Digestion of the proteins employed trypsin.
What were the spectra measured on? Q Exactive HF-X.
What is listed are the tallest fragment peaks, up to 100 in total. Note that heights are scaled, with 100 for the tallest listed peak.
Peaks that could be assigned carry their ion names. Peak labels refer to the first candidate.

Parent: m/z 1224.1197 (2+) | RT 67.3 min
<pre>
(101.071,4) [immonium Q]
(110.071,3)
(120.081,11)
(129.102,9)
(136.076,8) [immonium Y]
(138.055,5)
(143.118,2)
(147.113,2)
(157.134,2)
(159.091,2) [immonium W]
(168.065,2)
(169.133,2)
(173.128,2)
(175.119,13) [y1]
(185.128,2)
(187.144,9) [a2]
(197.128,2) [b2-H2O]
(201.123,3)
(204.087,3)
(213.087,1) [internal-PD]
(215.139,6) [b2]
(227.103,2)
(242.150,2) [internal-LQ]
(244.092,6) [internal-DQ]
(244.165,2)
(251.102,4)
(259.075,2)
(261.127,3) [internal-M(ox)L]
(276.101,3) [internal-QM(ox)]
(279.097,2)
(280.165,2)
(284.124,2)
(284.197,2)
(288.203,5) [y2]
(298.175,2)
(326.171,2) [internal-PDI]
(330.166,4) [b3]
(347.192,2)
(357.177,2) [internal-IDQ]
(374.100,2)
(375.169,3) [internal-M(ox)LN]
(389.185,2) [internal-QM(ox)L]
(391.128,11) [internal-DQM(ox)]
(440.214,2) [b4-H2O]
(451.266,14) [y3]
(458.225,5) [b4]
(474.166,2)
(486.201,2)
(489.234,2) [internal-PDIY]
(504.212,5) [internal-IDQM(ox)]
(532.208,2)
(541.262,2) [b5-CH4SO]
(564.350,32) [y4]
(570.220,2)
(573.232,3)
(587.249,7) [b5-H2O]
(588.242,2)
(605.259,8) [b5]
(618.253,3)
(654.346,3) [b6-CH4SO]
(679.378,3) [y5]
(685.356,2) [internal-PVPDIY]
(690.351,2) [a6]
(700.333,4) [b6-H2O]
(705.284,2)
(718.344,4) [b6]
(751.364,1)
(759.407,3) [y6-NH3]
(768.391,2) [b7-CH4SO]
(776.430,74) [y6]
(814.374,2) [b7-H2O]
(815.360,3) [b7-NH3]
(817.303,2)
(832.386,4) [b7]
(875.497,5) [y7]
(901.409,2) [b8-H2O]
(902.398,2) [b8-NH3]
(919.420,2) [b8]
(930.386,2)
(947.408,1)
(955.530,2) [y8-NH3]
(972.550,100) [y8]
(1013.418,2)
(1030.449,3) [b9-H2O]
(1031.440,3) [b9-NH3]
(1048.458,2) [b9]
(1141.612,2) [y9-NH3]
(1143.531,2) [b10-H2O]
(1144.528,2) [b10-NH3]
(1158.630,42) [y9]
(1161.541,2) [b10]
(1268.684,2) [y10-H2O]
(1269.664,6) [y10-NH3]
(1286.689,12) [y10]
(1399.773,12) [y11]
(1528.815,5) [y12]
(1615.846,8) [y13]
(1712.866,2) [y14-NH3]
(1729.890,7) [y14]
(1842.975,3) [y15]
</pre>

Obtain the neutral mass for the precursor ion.
2446.225 Da, calculated as (m/z − 1.00728) × 2.

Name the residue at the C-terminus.
Arginine, symbol R.

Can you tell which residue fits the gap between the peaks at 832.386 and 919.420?
The interval measures 87.034 and matches serine (S), residue mass 87.032.

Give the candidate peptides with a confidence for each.
TIDQM(ox)LNSELQWPVPDIYLR
Probability correct: 99%
Other candidates: nothing close

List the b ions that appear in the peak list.
b2, b3, b4, b5, b6, b7, b8, b9 and b10.